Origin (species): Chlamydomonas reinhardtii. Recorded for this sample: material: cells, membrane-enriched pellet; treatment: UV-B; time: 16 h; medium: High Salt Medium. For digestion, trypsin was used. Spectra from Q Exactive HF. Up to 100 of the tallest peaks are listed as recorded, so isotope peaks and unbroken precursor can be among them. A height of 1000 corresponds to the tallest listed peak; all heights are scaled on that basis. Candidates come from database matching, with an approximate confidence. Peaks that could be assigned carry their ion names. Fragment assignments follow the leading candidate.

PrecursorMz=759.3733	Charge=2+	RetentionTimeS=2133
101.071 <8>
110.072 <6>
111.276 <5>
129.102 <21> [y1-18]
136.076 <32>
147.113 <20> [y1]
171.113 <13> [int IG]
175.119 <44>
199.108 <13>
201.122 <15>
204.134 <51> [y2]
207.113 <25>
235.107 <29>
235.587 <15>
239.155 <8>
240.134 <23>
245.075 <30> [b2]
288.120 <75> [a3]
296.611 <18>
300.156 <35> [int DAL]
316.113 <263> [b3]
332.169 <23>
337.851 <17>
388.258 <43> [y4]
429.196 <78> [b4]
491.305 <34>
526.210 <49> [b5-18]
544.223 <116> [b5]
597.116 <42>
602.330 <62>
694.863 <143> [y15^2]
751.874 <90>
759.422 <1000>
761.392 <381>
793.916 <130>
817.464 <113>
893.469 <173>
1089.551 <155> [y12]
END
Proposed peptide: [Formyl]-TDALDAAGNTTAAIGK
Assignment confidence: 85%
Close rivals: none in contention
Modifications: formylation on the N-terminus
Intensity explained: 32%
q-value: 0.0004
Measured neutral mass: 1516.732 Da